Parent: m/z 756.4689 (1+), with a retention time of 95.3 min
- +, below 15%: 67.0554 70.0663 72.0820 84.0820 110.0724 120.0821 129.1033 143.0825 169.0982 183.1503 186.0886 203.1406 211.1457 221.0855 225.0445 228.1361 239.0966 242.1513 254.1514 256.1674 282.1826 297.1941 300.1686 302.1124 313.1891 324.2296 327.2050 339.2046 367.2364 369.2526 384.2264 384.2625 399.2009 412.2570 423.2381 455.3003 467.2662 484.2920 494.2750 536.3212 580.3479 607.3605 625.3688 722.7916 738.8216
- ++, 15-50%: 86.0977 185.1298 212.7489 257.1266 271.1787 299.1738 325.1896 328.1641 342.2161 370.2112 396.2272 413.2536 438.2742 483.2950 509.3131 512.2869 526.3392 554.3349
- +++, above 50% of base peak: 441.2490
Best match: AALGGALAL [very likely]
Molecular formula: C34H61N9O10 | Theoretical neutral mass: 755.4541 Da | Matched intensity: 46% | Protein match: Mitotic-spindle organizing protein 2B (MZT2B, Q6NZ67) | Protein positions: 113-121 | Organism: Homo sapiens | Observed mass: 755.462 Da | Residues whose order the peaks leave open: none
Assignments:
- L/I immonium, 86.0977
- b2, 143.0825
- y2-H2O, 185.1298
- GGA internal, 186.0886
- y2, 203.1406
- LGG internal, 228.1361
- ALG internal, 242.1513
- b3, 256.1674
- ALGG internal, 299.1738
- b4, 313.1891
- a5, 342.2161
- y4-H2O, 369.2526
- b5, 370.2112
- a6, 413.2536
- b6-H2O, 423.2381
- b6, 441.2490
- a7, 526.3392
- b7-H2O, 536.3212
- b7, 554.3349
- b8-H2O, 607.3605
- b8, 625.3688

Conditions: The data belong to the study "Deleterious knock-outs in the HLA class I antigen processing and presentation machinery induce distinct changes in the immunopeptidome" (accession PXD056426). The sample was taken from Homo sapiens. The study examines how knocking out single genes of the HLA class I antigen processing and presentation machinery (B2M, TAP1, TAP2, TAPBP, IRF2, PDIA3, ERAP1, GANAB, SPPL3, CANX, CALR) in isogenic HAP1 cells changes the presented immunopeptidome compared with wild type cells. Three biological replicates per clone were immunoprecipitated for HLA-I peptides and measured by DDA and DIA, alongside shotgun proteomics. No protease step here; the peptides were measured undigested. Instrument: Q Exactive HF, HCD.